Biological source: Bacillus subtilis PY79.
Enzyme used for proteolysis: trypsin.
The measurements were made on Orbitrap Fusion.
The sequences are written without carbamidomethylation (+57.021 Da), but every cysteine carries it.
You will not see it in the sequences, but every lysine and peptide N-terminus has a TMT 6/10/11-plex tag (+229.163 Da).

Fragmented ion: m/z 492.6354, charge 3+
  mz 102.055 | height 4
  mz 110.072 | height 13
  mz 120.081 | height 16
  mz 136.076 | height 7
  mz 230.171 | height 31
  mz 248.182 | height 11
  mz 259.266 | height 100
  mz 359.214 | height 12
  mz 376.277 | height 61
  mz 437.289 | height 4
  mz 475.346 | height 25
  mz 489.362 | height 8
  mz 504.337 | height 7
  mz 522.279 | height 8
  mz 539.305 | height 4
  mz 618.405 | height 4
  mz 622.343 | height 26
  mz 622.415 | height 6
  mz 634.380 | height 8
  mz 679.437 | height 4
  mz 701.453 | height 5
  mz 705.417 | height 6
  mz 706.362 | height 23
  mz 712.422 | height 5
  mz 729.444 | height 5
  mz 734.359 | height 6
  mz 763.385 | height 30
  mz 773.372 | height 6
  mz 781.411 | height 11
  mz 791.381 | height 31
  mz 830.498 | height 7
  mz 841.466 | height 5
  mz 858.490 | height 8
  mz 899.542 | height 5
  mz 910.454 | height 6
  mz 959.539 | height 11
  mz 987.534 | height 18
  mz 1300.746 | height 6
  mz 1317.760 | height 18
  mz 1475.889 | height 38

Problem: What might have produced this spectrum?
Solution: RLTEEEIK - strong, 90%

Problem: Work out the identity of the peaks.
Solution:
ion	m/z
y1 +K	376.277
y2 +I	489.362
y3 +E	618.405
b4	729.444
b5 +E	858.490
b6 +E	987.534
b4-17	712.422
b5-17	841.466
a4	701.453
a5	830.498
a6	959.539
prec	1475.889
immonium E	102.055
intact tag	230.171

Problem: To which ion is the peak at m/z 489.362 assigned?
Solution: The ion at m/z 489.362 is y2, corresponding to the last 2 residues (IK), charge 1+.